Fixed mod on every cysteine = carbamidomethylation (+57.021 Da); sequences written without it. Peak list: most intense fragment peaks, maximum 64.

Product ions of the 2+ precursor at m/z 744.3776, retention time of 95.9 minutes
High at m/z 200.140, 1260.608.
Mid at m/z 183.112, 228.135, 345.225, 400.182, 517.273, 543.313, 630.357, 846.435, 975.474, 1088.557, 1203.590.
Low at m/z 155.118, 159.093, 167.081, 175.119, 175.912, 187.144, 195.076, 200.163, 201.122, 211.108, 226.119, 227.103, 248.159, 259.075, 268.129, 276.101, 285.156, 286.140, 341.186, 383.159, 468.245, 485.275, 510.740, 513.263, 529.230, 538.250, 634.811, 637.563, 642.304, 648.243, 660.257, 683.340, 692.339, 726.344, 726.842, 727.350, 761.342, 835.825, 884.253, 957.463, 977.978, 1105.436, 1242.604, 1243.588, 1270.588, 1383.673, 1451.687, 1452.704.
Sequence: NIGDLETDLGDGLR
Confidence in the match: 0.90
Other candidates: n/a
Elemental formula: C61H102N18O25; Calculated mass: 1486.7264 Da; Precursor error: +9.6 ppm; Share of listed intensity explained: 79%; Protein match: Calponin-homology (CH) domain-containing protein (RvY_05566-1, A0A1D1UVH0); Position in protein: 102-115; Taxon: Ramazzottius varieornatus; Measured neutral mass: 1486.741 Da
Peaks accounted for: [(1260.608, "y12"), (200.140, "a2"), (846.435, "y8"), (975.474, "y9"), (228.135, "b2"), (345.225, "y3"), (1088.557, "y10"), (630.357, "y6"), (1203.590, "y11"), (517.273, "y5"), (400.182, "b4"), (286.140, "internal-IGD"), (1242.604, "y12-H2O"), (175.119, "y1"), (957.463, "y9-H2O"), (383.159, "b4-NH3"), (211.108, "b2-NH3"), (1243.588, "y12-NH3"), (268.129, "b3-NH3"), (285.156, "b3"), (642.304, "b6"), (485.275, "a5"), (513.263, "b5")]

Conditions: The study's record names Ramazzottius varieornatus and Hypsibius exemplaris. Sample conditions: material: storage cells; treatment: starved 48 h. Protease for the digest: trypsin. Acquisition: HCD on Orbitrap Exploris 480.